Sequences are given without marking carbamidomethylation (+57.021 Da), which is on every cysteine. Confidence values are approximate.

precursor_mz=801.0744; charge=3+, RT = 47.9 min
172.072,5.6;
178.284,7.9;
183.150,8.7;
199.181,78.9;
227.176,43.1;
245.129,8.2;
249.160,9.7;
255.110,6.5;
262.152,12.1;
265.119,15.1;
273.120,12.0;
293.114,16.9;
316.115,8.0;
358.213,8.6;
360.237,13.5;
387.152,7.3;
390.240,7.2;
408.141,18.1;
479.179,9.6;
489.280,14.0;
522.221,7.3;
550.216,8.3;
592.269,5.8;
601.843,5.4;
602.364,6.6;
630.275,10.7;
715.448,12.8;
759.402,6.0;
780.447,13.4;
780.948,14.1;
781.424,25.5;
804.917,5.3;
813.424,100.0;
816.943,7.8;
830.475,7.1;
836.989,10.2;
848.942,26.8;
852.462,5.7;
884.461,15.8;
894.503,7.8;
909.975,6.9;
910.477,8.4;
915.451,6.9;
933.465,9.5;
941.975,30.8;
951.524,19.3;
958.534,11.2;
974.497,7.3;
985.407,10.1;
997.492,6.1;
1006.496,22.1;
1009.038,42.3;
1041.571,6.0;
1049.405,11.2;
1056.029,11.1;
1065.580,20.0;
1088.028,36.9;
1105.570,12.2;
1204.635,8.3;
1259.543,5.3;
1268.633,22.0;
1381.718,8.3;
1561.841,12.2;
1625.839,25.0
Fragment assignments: 360.237: y3 +GRK | 489.280: y4 +E | 602.364: y5 +I | 715.448: y6 +L | 830.475: y7 +D | 958.534: y8 +Q | 1105.570: y9 +M[Oxidation] | 1268.633: y10 +Y | 1381.718: y11 +L | 1625.839: y13 +PF | 813.424: y13++ | 848.942: y14++ +A | 884.461: y15++ +A | 941.975: y16++ +D | 1006.496: y17++ +E | 1088.028: y18++ +Y | 227.176: b2 +LL | 390.240: b3 +Y | 1041.571: y9-CH4SO | 1204.635: y10-CH4SO | 1561.841: y13-CH4SO | 781.424: y13-CH4SO++ | 804.917: y13-NH3++ | 816.943: y14-CH4SO++ | 852.462: y15-CH4SO++ | 909.975: y16-CH4SO++ | 933.465: y16-NH3++ | 974.497: y17-CH4SO++ | 997.492: y17-H2O++ | 1056.029: y18-CH4SO++ | 199.181: a2 | 245.129: int(PF) | 265.119: int(YE-CO) | 293.114: int(YE) | 316.115: int(EDA) | 358.213: int(PFL) | 387.152: int(EDAA) | 408.141: int(YED) | 479.179: int(YEDA) | 910.477: y16-CH4SO++ M+1
Proposed peptide: LLYEDAAPFLYM[Oxidation]QDLIEGRK (99%)
PTMs: oxidation on M12
Formula: C110H169N25O33S
Theoretical neutral mass: 2400.2035 Da
Precursor error: -0.9 ppm
Measured neutral mass: 2400.201 Da
Residues the ladder does not order: P8-F9, G18-K20

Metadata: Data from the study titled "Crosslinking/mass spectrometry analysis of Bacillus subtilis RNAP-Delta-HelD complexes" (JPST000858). Digestion of the proteins employed trypsin. Mass spectrometer: Orbitrap Fusion Lumos.